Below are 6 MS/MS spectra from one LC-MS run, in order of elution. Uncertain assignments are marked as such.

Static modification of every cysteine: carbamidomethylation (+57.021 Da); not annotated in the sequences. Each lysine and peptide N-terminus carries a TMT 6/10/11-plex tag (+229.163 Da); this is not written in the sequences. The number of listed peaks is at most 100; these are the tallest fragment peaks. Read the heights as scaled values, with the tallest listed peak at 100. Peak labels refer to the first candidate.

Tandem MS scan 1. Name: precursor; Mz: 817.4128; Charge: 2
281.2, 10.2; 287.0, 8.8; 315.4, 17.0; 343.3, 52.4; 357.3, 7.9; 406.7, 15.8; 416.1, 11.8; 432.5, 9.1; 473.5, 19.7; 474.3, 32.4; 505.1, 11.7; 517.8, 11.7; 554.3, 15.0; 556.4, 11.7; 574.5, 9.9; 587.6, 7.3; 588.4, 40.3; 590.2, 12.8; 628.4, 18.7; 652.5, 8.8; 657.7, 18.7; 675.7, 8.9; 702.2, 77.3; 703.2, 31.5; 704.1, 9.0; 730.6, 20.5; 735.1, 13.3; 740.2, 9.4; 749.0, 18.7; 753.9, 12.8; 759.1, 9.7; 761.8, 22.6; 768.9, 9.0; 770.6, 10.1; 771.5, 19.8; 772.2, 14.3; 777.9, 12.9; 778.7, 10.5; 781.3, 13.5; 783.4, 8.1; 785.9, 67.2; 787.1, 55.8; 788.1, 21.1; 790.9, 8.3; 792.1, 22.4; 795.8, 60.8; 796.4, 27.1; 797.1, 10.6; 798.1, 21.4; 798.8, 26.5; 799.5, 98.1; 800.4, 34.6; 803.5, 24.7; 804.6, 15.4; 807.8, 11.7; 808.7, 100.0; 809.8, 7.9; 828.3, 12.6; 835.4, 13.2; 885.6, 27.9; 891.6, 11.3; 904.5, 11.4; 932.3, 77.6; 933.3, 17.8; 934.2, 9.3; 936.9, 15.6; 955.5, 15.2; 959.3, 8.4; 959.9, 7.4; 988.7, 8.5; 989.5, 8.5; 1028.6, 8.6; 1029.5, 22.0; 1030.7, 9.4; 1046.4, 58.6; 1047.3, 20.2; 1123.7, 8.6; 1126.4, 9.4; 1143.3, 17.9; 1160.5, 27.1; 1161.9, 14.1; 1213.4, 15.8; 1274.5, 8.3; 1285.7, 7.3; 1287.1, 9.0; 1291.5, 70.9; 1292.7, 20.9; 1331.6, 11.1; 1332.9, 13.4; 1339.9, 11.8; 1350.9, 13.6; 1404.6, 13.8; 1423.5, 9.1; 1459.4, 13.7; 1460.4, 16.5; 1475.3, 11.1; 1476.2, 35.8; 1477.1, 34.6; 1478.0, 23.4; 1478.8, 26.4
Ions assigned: y7 (702.2), y9 +QE (959.3), y10 +S (1046.4), y11 +N (1160.5), y12 +M (1291.5), b1 +I (343.3), b2 +M (474.3), b5 +NSQ (803.5), b6 +E (932.3), b7 +G (989.5), b11 (1331.6), y12-NH3 (1274.5), b9-NH3 (1126.4), y5 or b3 (588.4), b8-H2O or y10-H2O (1028.6), b8-NH3 or y10-NH3 (1029.5), precursor-H2O++ (808.7), y7 13C (703.2), b5 13C (804.6), b6 13C (933.3), y10 13C (1047.3), y12 13C (1292.7)
Candidate: IMNSQEGGPSTQR (prob. 0.99)
Chemical formula: C63[13C]4H113N20[15N]O24S; Error: +1.1 ppm; Cleavages seen: 8 of 12; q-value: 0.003; Protein match: Ena/VASP-like protein (Evl, P70429); Protein positions: 111-123; Neutral mass: 1632.811 Da; Peptide ends: one end was not made by the enzyme

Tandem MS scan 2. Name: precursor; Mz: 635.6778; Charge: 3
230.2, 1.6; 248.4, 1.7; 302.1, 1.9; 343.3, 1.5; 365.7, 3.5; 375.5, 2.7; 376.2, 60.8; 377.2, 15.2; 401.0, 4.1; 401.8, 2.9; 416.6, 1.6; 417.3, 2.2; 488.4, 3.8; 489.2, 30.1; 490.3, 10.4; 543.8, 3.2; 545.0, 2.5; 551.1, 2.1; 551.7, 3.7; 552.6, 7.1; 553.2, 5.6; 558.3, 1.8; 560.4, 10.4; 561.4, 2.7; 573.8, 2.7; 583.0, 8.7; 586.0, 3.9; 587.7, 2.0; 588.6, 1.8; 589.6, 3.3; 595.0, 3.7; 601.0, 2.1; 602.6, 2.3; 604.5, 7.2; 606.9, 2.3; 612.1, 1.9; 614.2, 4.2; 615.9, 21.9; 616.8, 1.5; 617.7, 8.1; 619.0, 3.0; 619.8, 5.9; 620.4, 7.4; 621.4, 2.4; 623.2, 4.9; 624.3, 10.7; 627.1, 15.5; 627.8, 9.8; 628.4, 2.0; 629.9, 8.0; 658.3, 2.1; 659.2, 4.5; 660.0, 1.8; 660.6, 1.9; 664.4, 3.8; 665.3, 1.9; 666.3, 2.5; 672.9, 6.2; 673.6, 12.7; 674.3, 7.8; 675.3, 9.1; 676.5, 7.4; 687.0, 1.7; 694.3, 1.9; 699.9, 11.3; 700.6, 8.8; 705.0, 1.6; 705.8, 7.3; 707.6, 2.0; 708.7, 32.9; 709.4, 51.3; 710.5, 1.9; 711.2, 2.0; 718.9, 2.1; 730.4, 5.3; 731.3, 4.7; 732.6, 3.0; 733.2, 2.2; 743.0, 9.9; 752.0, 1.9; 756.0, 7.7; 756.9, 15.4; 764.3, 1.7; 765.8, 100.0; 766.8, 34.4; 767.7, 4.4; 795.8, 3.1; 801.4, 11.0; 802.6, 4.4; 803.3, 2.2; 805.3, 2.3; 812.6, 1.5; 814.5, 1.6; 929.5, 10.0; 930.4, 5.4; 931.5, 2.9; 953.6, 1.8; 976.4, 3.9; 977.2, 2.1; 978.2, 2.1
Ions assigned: y1 +K (376.2), y2 +I (489.2), y3 +A (560.4), y4 +D (675.3), y7 +N[Deamidated]GE (976.4), y10++ +AAQ (624.3), b5 (730.4), b6 +A (801.4), b7 +Q (929.5), b10++ +N[Deamidated]GE (615.9), b12++ +DA (708.7), b13++ +I (765.8), y4-NH3 (658.3), b12-H2O++ (699.9), y11++ or b11++ (673.6), y1 13C (377.2), y2 13C (490.3), y3 13C (561.4), b6 13C (802.6), b7 13C (930.4), y7 13C (977.2)
Candidate: LGCVAAQN[Deamidated]GEDAIK (prob. 0.65)
Neutral mass: 1904.012 Da

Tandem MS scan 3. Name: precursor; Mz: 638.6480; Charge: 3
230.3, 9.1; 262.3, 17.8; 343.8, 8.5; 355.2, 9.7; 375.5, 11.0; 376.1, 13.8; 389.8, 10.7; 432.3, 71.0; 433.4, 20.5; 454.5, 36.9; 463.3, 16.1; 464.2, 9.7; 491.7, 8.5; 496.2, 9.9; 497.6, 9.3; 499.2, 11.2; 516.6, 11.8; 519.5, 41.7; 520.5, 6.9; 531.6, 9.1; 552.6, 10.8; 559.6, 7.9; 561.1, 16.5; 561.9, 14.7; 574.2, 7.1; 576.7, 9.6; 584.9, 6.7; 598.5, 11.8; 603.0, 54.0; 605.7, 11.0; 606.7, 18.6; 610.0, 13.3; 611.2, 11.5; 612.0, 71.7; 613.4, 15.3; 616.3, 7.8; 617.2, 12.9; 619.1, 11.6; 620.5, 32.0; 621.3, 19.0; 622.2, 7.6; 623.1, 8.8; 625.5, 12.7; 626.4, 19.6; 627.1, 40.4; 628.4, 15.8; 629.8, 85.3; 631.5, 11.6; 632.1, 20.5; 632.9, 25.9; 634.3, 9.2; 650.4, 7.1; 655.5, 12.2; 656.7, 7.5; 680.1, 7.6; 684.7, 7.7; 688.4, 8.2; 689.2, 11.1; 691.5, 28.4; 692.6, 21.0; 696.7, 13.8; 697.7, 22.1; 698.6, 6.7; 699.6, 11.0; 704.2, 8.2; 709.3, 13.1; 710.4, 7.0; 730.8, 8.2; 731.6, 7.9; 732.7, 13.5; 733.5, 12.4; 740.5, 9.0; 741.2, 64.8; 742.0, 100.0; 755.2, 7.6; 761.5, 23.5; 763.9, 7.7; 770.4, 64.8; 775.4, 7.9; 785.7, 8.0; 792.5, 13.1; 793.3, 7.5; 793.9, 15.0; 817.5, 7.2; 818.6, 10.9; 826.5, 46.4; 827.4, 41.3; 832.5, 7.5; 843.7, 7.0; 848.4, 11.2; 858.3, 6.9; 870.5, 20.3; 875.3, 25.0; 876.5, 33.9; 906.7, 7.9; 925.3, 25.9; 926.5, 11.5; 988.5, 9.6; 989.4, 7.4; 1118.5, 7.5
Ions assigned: y4 (432.3), y8 (875.3), y9 +L (988.5), y11++ +SE (603.0), b4 (709.3), b6 +SE (925.3), b7++ +L (519.5), b11++ (741.2), b13++ +GL (826.5), y8-NH3 (858.3), b13-H2O++ (817.5), a2 or b6++ (463.3), y4 13C (433.4), b4 13C (710.4), b6 13C (926.5), y9 13C (989.4)
Candidate: NFM[Oxidation]ASELDDNVGLSR with an M+1 precursor (prob. 0.75); alternatively NFM[Oxidation]ASELDDN[Deamidated]VGLSR (prob. 0.20)
The 1 Da shift has two readings: isotope or deamidation.
Neutral mass: 1912.922 Da (M+1 peak)

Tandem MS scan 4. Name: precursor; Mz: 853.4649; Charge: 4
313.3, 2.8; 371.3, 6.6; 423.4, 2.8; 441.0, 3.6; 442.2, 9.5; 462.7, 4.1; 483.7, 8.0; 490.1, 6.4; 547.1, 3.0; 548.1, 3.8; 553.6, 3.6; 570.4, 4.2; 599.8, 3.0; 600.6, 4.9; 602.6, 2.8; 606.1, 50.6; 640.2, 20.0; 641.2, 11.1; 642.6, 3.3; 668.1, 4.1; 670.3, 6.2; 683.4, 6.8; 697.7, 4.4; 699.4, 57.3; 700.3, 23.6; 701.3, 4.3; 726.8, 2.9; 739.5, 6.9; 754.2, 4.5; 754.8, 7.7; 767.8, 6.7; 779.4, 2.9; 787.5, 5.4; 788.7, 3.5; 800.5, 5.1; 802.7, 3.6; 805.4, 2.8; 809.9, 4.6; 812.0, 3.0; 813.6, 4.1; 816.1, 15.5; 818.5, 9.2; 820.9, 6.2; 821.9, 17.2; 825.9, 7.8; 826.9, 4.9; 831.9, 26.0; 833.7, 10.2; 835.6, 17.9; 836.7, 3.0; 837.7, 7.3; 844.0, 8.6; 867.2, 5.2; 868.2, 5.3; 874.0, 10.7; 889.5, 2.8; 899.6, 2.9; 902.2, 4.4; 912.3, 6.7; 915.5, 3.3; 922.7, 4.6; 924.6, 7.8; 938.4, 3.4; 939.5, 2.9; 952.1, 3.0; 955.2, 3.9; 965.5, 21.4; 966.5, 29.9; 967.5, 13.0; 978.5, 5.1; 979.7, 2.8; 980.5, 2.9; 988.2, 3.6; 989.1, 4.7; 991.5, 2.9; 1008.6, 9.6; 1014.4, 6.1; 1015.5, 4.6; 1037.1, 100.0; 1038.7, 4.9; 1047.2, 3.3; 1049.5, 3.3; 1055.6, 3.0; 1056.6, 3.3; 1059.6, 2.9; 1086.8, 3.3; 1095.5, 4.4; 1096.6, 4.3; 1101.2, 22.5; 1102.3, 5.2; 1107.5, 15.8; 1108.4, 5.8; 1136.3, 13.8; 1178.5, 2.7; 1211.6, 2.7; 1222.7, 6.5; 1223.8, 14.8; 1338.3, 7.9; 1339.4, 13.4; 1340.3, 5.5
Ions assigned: y3 +PVR (371.3), y4 +A (442.2), y6 +IQ (683.4), y9 +PGQ (965.5), y11 +QE (1222.7), y16++ (818.5), y21++ (1037.1), y22++ +Q (1101.2), y23++ +A (1136.3), b5 (699.4), b7 +PQ (924.6), b10++ +SQA (606.1), b23++ (1223.8), b5 13C (700.3)
Candidate: TAVVVPQSQAQPATAPQ[Deamidated]AAAAQEPGQIQAPVR (prob. 0.30); alternatively TAVVVPQSQAQPATAPQAAAAQEPGQ[Deamidated]IQAPVR (prob. 0.25); alternatively TAVVVPQSQ[Deamidated]AQPATAPQAAAAQEPGQIQAPVR (prob. 0.15); alternatively TAVVVPQSQAQ[Deamidated]PATAPQAAAAQEPGQIQAPVR (prob. 0.10)
The peaks do not settle the modification site.
Neutral mass: 3409.830 Da

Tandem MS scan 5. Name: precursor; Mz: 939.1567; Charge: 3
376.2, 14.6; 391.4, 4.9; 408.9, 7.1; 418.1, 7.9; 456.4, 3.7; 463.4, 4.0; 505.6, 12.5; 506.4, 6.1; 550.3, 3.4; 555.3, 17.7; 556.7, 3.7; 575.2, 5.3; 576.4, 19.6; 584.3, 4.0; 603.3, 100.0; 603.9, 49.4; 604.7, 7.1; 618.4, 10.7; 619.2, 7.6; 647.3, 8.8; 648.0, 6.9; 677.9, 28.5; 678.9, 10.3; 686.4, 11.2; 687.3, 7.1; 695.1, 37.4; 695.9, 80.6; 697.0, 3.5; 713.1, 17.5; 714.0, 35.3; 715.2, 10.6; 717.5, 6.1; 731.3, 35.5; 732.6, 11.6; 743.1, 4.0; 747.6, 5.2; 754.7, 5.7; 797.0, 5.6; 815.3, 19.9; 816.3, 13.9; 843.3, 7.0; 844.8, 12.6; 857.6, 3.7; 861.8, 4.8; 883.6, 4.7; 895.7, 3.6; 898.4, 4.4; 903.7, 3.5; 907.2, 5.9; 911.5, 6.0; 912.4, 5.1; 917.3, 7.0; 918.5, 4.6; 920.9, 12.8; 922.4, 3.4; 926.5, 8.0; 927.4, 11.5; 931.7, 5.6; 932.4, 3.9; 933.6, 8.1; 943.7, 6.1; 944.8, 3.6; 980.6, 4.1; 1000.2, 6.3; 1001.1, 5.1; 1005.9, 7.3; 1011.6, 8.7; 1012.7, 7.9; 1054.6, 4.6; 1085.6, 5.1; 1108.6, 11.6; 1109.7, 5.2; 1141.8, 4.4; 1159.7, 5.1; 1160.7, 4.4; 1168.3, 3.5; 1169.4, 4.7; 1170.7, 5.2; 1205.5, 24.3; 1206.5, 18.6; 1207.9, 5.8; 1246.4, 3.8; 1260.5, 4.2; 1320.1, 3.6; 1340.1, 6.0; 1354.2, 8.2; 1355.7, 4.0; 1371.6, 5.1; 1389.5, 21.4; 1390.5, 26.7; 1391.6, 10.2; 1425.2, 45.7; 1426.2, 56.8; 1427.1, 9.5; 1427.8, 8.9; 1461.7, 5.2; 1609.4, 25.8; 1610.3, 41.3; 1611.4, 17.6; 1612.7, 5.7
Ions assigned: y1 +K (376.2), y3 +SS (550.3), y4 +P (647.3), y6 +PA (815.3), y8 +PV (1011.6), y9 +P (1108.6), y10 +P (1205.5), y10++ (603.3), y12 +PS (1389.5), y13++ +A (731.3), b3 +CPP (584.3), b9 (1168.3), b10 +W (1354.2), b10++ (677.9), b11 +A (1425.2), b13 +PS (1609.4), y12-H2O++ (686.4), b14-H2O++ (844.8), y12++ or b4-H2O (695.1), b4 or b11++ (713.1), y9 13C (1109.7), y10 13C (1206.5)
Candidate: CPPEEPASAWAPSPPPVPAPSSK with an M+1 precursor (prob. 0.99)
Chemical formula: C122[13C]8H198N28[15N]2O37S; Cleavages seen: 11 of 22; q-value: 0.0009; Neutral mass: 2814.448 Da (M+1 peak)

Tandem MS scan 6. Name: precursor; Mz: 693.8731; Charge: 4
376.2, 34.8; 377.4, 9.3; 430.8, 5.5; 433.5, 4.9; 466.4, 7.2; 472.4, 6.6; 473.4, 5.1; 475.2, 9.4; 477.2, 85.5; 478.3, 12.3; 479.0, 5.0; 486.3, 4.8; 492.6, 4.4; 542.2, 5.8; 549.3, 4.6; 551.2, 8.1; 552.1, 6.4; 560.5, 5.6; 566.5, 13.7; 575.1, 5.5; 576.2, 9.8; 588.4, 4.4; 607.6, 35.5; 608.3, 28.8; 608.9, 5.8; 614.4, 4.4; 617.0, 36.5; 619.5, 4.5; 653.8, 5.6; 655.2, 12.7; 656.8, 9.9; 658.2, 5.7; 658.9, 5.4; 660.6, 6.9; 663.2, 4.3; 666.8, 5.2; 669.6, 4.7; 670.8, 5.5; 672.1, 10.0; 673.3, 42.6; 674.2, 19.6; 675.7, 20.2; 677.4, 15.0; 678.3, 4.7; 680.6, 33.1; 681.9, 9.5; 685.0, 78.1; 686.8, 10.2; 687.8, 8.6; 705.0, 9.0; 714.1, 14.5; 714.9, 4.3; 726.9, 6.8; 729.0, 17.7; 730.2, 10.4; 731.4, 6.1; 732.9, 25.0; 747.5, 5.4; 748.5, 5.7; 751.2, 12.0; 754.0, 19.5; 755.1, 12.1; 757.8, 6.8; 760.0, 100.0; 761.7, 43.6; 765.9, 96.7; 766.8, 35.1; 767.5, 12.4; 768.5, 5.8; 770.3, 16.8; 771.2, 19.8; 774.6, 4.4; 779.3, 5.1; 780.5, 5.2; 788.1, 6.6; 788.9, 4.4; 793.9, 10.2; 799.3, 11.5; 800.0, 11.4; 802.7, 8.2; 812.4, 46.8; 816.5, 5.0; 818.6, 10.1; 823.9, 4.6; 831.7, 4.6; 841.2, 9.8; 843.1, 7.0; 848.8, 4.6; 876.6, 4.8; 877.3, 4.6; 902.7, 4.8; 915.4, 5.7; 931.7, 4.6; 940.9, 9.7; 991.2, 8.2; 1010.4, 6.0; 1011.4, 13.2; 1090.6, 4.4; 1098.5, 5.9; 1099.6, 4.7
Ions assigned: y1 +K (376.2), y2 +T (477.2), y3 +V (576.2), y4 +T (677.4), y10++ (656.8), y11++ +N (714.1), y12++ +L (770.3), b10++ (673.3), b12++ +NY (812.4), b15++ +GAE (940.9), b16++ +T (991.2), b4-NH3 or b11++ (730.2), y1 13C (377.4), y2 13C (478.3), y4 13C (678.3)
Candidate: NQM[Oxidation]QIASTLLNYGAETNTVTK with an M+1 precursor (prob. 0.98)
Chemical formula: C113[13C]8H201N29[15N]2O40S; Cleavages seen: 10 of 20; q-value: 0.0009; Protein match: Ankyrin-2 (Ank2, Q8C8R3); Protein positions: 640-660; Neutral mass: 2771.463 Da (M+1 peak)

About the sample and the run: The study covers Homo sapiens and Mus musculus. Urea lysis, reduction/alkylation, methanol-chloroform precipitation, LysC/trypsin digestion, TMT10-plex labelling, basic-pH reversed-phase fractionation (12 fractions), nanoLC C18 with SPS-MS3 on an Orbitrap Fusion. Recorded for this sample: material: hippocampus; tmt channels: Ubqln2 knockout and wild type littermates mixed; method: TMT10-plex SPS-MS3, Orbitrap Fusion; fraction: 3. The sample was digested using trypsin. Fragmentation method: CID. Low-resolution MS/MS; allow 0.5 m/z on fragment masses.